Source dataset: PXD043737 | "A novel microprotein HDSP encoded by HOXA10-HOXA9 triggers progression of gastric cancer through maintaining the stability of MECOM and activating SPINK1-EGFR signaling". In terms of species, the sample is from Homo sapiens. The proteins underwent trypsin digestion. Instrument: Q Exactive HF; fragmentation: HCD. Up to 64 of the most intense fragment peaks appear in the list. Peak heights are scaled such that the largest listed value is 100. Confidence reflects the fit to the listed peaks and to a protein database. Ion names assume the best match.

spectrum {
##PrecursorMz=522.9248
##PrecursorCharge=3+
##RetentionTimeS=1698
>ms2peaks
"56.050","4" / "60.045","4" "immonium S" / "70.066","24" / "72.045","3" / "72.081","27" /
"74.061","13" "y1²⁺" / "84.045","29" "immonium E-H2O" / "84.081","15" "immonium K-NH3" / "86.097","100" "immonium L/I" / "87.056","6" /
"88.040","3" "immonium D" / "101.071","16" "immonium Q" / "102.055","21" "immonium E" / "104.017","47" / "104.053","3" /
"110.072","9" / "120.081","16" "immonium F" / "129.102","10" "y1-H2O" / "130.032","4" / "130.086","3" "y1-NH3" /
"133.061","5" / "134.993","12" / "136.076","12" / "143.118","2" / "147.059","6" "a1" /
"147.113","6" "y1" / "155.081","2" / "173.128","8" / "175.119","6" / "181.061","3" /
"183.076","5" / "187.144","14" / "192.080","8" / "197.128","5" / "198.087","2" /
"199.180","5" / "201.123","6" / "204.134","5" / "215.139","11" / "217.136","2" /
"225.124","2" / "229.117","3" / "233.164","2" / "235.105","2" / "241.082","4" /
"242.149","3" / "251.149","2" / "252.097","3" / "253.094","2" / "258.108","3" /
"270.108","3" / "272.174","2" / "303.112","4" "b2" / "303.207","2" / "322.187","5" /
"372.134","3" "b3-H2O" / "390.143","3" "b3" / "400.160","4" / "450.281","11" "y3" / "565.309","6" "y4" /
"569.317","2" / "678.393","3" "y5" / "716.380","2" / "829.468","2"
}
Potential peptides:
  C[Propionamide]QSLQEELDFRK - firm
Error: +1.1 ppm
Explained intensity: 48%
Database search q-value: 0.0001
From protein: Lamin-B2 (LMNB2, Q03252)
Residues whose order the peaks leave open: C1-Q2, L4-E7, F10-R11